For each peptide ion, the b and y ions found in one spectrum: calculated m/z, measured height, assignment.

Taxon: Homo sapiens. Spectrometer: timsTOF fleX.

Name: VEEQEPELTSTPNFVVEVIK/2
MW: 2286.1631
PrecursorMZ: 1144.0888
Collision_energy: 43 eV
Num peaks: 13
260.197 53 y2+
359.265 100 y3+
486.219 36 b4+
488.308 36 y4+
615.262 40 b5+
686.445 64 y6+
712.315 13 b6+
954.441 41 b8+
1044.609 60 y9+
1055.489 12 b9+
1145.656 65 y10+
1232.688 60 y11+
1333.736 29 y12+

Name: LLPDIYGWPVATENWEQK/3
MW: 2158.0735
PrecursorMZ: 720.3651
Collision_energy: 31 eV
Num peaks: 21
417.193 82 y6++
439.255 80 b4+
467.717 95 y7++
552.339 42 b5+
590.293 61 y4+
601.296 97 y10++
704.336 100 y5+
715.403 54 b6+
772.424 46 b7+
804.378 22 y13++
833.379 58 y6+
918.434 54 y15++
934.427 18 y7+
958.503 12 b8+
966.960 66 y16++
1005.464 46 y8+
1055.556 29 b9+
1104.532 34 y9+
1201.585 42 y10+
1225.662 11 b11+
1444.686 21 y12+

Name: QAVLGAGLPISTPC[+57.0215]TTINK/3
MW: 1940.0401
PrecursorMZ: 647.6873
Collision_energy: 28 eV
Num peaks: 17
299.171 65 b3+
412.255 42 b4+
417.213 74 y7++
467.737 67 y8++
469.277 53 b5+
540.314 58 b6+
597.336 63 b7+
616.321 81 y11++
710.420 66 b8+
736.366 55 y6+
821.945 56 y16++
833.419 58 y7+
871.479 74 y17++
934.466 54 y8+
1021.498 100 y9+
1134.582 22 y10+
1231.635 29 y11+

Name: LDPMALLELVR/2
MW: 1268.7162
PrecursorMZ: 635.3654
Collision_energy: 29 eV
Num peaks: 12
387.271 75 y3+
457.212 44 b4+
516.314 35 y4+
528.249 55 b5+
629.398 100 y5+
641.333 31 b6+
742.482 88 y6+
754.417 20 b7+
813.519 82 y7+
944.560 47 y8+
1041.613 57 y9+
1156.639 27 y10+